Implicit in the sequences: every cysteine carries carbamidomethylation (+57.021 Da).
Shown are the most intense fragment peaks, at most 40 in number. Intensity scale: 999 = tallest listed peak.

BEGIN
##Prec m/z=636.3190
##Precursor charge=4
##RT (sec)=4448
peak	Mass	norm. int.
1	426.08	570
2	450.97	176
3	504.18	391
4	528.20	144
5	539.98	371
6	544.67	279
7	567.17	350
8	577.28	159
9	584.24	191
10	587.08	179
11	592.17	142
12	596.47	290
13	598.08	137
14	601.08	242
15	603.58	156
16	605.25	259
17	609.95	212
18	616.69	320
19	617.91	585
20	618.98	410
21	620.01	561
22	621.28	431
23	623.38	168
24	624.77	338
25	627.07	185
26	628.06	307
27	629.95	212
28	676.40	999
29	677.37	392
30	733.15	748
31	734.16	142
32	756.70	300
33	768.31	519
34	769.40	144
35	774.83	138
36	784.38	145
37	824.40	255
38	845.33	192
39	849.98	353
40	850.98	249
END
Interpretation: FQTTVPGIYAIGDCIHGPM(ox)LAHK (prob. 0.90)
Error: -1.5 ppm
Share of listed intensity explained: 33%
Cleavages seen: 7 of 22
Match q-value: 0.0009
Measured neutral mass: 2541.247 Da
Explained peaks:
| m/z | ion |
|---|---|
| 567.17 | y15³⁺ |
| 577.28 | b5 |
| 596.47 | b11²⁺ |
| 624.77 | b12²⁺ |
| 676.40 | y12²⁺ |
| 733.15 | y13²⁺ |
| 756.70 | y21³⁺ |
| 768.31 | y14²⁺ |
| 849.98 | y15²⁺ |

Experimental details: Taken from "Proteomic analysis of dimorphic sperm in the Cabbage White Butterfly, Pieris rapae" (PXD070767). Sample organism: Pieris rapae rapae. Sample details: health: wild-caught adult male. Proteolysis: trypsin. Fragmentation: CID; instrument: Orbitrap Fusion Lumos. Low-resolution MS/MS; allow 0.5 m/z on fragment masses.